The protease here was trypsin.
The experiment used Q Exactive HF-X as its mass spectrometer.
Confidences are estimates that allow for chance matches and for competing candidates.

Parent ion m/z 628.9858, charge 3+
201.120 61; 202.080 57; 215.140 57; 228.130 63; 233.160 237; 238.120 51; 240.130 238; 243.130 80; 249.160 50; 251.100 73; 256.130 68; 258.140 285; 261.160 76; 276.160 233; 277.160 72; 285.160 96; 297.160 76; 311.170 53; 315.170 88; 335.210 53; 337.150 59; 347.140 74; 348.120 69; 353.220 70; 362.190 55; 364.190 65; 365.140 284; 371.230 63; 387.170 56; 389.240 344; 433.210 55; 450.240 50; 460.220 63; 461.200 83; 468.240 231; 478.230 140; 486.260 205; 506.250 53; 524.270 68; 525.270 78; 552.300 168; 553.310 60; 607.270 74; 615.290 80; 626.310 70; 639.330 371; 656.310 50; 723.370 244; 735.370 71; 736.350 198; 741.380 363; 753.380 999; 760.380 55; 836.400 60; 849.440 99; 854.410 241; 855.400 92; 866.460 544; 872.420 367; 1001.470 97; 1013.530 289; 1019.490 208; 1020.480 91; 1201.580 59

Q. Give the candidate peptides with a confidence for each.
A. EKLDPTGMFLNSYLEK
How sure: very strong
Runners-up: n/a

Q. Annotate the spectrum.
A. 238.120: int. PTG-H2O, 240.130: b2-H2O+, 256.130: int. PTG, 258.140: b2+, 261.160: int. FL, 276.160: y2+, 311.170: y5-H2O++, 353.220: b3-H2O+, 362.190: b7-H2O++, 364.190: int. SYL, 371.230: b3+, 387.170: int. PTGM, 389.240: y3+, 468.240: b4-H2O+, 478.230: int. LNSY, 486.260: b4+, 552.300: y4+, 615.290: b11-NH3++, 639.330: y5+, 723.370: b7-H2O+, 735.370: y6-H2O+, 736.350: y6-NH3+, 741.380: b7+, 753.380: y6+, 849.440: y7-NH3+, 854.410: b8-H2O+, 855.400: b8-NH3+, 866.460: y7+, 872.420: b8+, 1001.470: b9-H2O+, 1013.530: y8+, 1019.490: b9+, 1201.580: y10+